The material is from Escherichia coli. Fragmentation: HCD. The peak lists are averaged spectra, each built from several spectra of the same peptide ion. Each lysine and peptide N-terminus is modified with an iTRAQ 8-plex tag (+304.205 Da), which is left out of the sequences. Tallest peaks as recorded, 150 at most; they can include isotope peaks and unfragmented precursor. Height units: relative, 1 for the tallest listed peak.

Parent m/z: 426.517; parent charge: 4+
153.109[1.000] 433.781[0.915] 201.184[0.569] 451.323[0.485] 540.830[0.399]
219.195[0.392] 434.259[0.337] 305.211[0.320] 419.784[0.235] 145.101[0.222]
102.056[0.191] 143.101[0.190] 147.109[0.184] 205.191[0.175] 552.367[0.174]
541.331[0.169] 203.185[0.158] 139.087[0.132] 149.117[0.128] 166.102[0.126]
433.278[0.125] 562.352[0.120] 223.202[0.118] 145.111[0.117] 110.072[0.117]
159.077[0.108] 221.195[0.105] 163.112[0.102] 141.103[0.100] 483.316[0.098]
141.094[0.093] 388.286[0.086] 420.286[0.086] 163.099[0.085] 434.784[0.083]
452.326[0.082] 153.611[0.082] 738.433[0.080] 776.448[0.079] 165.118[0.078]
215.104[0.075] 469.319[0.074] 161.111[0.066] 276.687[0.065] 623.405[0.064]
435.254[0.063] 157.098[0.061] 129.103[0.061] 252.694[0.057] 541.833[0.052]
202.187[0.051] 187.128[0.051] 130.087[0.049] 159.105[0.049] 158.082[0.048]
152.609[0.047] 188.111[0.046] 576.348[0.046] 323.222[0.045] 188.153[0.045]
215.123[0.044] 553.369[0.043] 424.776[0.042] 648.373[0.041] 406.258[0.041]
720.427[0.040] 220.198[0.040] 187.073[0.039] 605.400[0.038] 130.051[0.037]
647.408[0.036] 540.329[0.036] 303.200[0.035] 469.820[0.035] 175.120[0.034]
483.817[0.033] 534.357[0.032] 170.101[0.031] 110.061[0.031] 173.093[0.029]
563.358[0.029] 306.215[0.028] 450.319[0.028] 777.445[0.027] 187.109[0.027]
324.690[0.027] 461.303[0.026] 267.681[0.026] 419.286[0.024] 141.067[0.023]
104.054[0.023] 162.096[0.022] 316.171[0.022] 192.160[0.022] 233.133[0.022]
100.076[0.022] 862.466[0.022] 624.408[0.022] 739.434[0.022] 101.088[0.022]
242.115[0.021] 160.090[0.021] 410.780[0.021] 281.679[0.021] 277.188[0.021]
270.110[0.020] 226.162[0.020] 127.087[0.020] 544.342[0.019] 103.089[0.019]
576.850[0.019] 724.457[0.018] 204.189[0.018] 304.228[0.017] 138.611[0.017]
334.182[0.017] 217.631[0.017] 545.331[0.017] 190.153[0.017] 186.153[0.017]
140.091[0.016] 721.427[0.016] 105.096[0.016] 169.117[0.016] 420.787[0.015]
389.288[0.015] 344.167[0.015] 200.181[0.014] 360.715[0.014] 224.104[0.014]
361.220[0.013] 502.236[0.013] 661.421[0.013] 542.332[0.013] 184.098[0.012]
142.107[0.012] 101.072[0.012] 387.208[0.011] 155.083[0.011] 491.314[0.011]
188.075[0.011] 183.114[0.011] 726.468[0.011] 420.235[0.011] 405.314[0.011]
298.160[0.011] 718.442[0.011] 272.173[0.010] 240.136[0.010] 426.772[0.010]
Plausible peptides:
1) EKVDATK, very strong
Chemical formula: C54[13C]21H131N18[15N]3O22
Residues the ladder does not order: none
Marked peaks:
* 102.06 = E immonium
* 226.16 = y1++
* 267.68 = y2-H2O++
* 276.69 = y2++
* 277.19 = y2++ iso1
* 303.20 = y3-H2O++
* 305.21 = whole tag
* 306.22 = whole tag iso1
* 360.72 = y4-H2O++
* 406.26 = a1
* 424.78 = b2-H2O++
* 433.78 = b2++
* 434.26 = b1
* 435.25 = b1 iso1
* 451.32 = y1
* 452.33 = y1 iso1
* 483.32 = b3++
* 483.82 = b3++ iso1
* 534.36 = y2-H2O
* 540.83 = b4++
* 541.33 = b4++ iso1
* 541.83 = b4++ iso2
* 542.33 = b4++ iso3
* 552.37 = y2
* 553.37 = y2 iso1
* 576.35 = b5++
* 576.85 = b5++ iso1
* 605.40 = y3-H2O
* 623.41 = y3
* 624.41 = y3 iso1
* 647.41 = KVD internal
* 718.44 = KVDA internal
* 720.43 = y4-H2O
* 721.43 = y4-H2O iso1
* 738.43 = y4
* 739.43 = y4 iso1